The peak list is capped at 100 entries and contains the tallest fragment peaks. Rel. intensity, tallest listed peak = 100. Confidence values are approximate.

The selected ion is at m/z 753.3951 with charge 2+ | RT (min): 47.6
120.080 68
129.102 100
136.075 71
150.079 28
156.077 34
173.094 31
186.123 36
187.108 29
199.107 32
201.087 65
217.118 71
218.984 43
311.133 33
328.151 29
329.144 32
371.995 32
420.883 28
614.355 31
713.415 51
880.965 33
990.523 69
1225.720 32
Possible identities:
1. VSGEKLVYNVAETP (strong)
PTMs: none; Theoretical neutral mass: 1504.7773 Da; Matched intensity: 39%; Bond coverage: 5 of 13; Observed mass: 1504.776 Da; Residues whose order the peaks leave open: V1-S2, G3-L6, Y8-N9, V10-E12, T13-P14
Fragment assignments: 136.075 imm Y; 217.118 y2; 990.523 b9; 713.415 b7; 199.107 y2-H2O; 614.355 b6; 328.151 y3-H2O; 187.108 b2

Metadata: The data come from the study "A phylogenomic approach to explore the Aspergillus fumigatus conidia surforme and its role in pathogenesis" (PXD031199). Sample details: material: conidial surface peptides (trypsin shaving); medium: potato dextrose agar. Proteolytic enzyme: trypsin. Which instrument? Q Exactive HF.